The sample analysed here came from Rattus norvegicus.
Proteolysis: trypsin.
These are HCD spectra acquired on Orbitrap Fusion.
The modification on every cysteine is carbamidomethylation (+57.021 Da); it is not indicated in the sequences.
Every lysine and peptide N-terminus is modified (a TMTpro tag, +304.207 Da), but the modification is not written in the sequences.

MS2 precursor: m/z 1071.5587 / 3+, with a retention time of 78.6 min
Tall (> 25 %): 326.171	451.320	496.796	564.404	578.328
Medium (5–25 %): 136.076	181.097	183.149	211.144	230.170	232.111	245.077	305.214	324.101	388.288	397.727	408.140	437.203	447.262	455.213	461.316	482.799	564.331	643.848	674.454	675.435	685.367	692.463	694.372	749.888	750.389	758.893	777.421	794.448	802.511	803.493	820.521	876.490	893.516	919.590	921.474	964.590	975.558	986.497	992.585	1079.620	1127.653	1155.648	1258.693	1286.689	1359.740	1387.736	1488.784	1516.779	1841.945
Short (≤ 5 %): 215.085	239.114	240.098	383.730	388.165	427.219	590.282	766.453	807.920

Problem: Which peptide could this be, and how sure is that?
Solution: RGFEVVYMTEPIDEYCVQQLK (confidence 99%)

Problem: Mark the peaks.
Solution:
Y immonium: 136.076
internal PI-CO: 183.149
internal PI: 211.144
internal DE: 245.077
whole tag: 305.214
internal YC: 324.101
internal PID: 326.171
internal CVQ: 388.165
b4 2+: 397.727
internal DEY: 408.140
b5 2+: 447.262
y1: 451.320
internal EPID: 455.213
b1: 461.316
b6 2+: 496.796
y2: 564.404
b7 2+: 578.328
b8 2+: 643.848
y3-H2O: 674.454
y3-NH3: 675.435
b9-H2O 2+: 685.367
y3: 692.463
b9 2+: 694.372
b10-H2O 2+: 749.888
b10-H2O 2+ isotope: 750.389
b10 2+: 758.893
a4: 766.453
b4-NH3: 777.421
b4: 794.448
y4-H2O: 802.511
y4-NH3: 803.493
y4: 820.521
b5-NH3: 876.490
b5: 893.516
y5: 919.590
b13 2+: 921.474
a6: 964.590
b6-NH3: 975.558
b6: 992.585
y6: 1079.620
a7: 1127.653
b7: 1155.648
a8: 1258.693
b8: 1286.689
a9: 1359.740
b9: 1387.736
a10: 1488.784
b10: 1516.779
b13: 1841.945

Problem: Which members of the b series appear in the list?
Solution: b1, b4, b5, b6, b7, b8, b9, b10 and b13.

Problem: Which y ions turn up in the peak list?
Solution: y1, y2, y3, y4, y5 and y6.

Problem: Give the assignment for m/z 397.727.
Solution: m/z 397.727 is identified as b4 2+, representing the first 4 residues (RGFE), charge 2+.